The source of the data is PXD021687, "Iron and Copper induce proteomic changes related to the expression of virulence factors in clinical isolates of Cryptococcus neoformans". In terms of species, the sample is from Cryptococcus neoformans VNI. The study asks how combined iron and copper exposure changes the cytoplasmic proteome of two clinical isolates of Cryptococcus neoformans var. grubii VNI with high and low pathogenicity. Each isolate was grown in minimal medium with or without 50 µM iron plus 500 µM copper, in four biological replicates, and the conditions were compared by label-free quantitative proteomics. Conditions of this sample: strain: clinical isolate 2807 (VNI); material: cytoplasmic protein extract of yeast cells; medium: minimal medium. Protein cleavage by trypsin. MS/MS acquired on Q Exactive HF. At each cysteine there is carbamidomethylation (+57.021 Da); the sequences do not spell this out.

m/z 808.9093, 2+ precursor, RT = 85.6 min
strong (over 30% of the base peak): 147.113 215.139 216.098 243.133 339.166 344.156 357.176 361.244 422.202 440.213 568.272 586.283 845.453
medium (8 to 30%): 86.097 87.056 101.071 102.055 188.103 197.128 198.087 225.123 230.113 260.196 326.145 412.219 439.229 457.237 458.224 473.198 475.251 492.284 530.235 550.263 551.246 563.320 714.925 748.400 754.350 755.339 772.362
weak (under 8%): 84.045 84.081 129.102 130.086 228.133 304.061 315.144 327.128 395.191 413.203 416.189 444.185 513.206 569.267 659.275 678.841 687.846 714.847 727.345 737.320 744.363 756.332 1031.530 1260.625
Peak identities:
E-H2O immonium: 84.045
K-NH3 immonium: 84.081
L/I immonium: 86.097
N immonium: 87.056
Q immonium: 101.071
a1: 102.055
y1-H2O: 129.102
y1-NH3: 130.086
y1: 147.113
int NT-CO: 188.103
int NT-H2O: 198.087
a2: 215.139
int NT: 216.098
b2-H2O: 225.123
int IN: 228.133
int TQ: 230.113
b2: 243.133
y2: 260.196
int QW: 315.144
int NTQ-H2O: 326.145
b3-H2O: 339.166
int NTQ: 344.156
b3: 357.176
y3: 361.244
int TQW: 416.189
b4-H2O: 440.213
int INTQ: 457.237
b4: 458.224
y4: 492.284
int NTQW: 530.235
y5: 563.320
b5-H2O: 568.272
b5: 586.283
y12-H2O^2+: 678.841
y12^2+: 687.846
a6: 744.363
y7: 748.400
b6-H2O: 754.350
b6-NH3: 755.339
b6: 772.362
y8: 845.453
y9: 1031.530
Call: EINTQWPGQAMTLK
Posterior probability: 99%
Other contenders: none
Bond coverage: 11 of 13; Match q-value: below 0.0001; Protein: Spermidine synthase (CNAG_03476, J9VTF4); Protein's organism: Cryptococcus neoformans; Measured neutral mass: 1615.804 Da; Order not fixed by the main ion series: E1-I2, G8-Q9